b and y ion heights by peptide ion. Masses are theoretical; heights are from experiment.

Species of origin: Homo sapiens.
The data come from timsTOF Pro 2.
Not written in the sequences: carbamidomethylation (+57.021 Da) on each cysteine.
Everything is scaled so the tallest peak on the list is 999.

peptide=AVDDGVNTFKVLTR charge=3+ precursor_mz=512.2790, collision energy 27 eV
276.17 78 y2
286.14 105 b3
389.25 135 y3
432.77 221 y7++
458.19 123 b5
488.32 344 y4
489.79 177 y8++
539.32 102 y9++
567.84 374 y10++
616.41 167 y5
625.35 197 y11++
630.34 157 b12++
682.86 999 y12++
732.40 489 y13++
763.48 131 y6
864.53 167 y7
978.57 171 y8
1077.64 70 y9

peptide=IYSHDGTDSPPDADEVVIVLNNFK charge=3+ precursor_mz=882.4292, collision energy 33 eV
294.18 272 y2
408.22 121 y3
473.79 138 y8++
522.27 284 y4
523.32 201 y9++
537.23 477 b10++
587.85 217 y10++
635.35 280 y5
678.79 226 b13++
734.42 401 y6
736.30 100 b14++
774.34 163 b7
786.92 247 y14++
800.82 213 b15++
835.44 247 y15++
847.50 999 y7
850.36 272 b16++
878.96 50 y16++
899.89 769 b17++
946.57 259 y8
956.43 635 b18++
976.40 196 b9
1005.97 238 b19++
1045.64 96 y9
1062.51 105 b20++
1174.68 142 y10
1176.55 297 b22++
1356.57 201 b13

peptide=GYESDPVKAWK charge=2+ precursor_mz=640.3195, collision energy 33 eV
221.09 772 b2
350.13 715 b3
404.23 375 y3
532.32 500 y4
552.19 238 b5
631.39 851 y5
649.25 443 b6
728.45 999 y6
748.31 352 b7
843.47 647 y7
876.41 590 b8
930.50 284 y8
947.45 715 b9
1059.55 590 y9
1133.53 601 b10

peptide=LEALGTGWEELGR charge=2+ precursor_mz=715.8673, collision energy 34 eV
243.13 57 b2
314.17 993 b3
345.22 121 y3
427.26 333 b4
474.27 258 y4
484.28 310 b5
585.32 574 b6
603.31 666 y5
642.35 121 b7
789.39 517 y6
828.43 264 b8
846.41 500 y7
947.46 763 y8
957.47 126 b9
1004.48 999 y9
1086.51 63 b10
1117.56 459 y10
1188.60 138 y11
1317.64 63 y12

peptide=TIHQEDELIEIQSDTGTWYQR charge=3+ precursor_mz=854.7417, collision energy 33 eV
303.18 240 y2
352.20 316 b3
466.24 411 y3
480.26 139 b4
483.73 468 b8++
540.27 582 b9++
557.25 405 y9++
604.79 999 b10++
621.28 885 y10++
652.32 417 y4
661.34 715 b11++
677.82 411 y11++
725.36 569 b12++
742.34 316 y12++
753.37 266 y5
768.88 677 b13++
798.89 512 y13++
810.39 582 y6
826.39 519 b14++
853.37 297 b7
855.43 639 y14++
876.92 405 b15++
905.43 240 b16++
911.44 588 y7
955.95 278 b17++
966.45 405 b8
1026.46 133 y8
1048.99 379 b18++
1079.54 677 b9
1106.01 272 y18++
1113.50 449 y9
1130.52 386 b19++
1174.54 285 y19++
1194.55 297 b20++
1208.58 240 b10
1241.55 316 y10
1321.66 76 b11
1354.64 82 y11
1483.68 145 y12

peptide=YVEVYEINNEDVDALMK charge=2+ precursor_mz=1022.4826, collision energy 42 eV
391.24 639 y3
392.18 567 b3
491.25 558 b4
577.30 999 y5
654.31 315 b5
676.37 558 y6
783.36 522 b6
791.40 432 y7
896.44 90 b7
1034.48 279 y9
1148.53 324 y10
1253.57 441 b10
1261.61 243 y11
1390.65 198 y12
1553.72 324 y13

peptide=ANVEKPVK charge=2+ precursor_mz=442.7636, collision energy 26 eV
246.18 32 y2
285.16 75 b3
343.23 639 y3
414.20 112 b4
471.33 481 y4
542.29 79 b5
600.37 952 y5
639.35 42 b6
699.44 999 y6
738.41 104 b7
813.48 303 y7

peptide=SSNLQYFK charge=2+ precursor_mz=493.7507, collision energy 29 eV
294.18 654 y2
402.20 91 b4
457.24 944 y3
585.30 999 y4
693.32 182 b6
698.39 608 y5
812.43 963 y6
840.39 400 b7
899.46 554 y7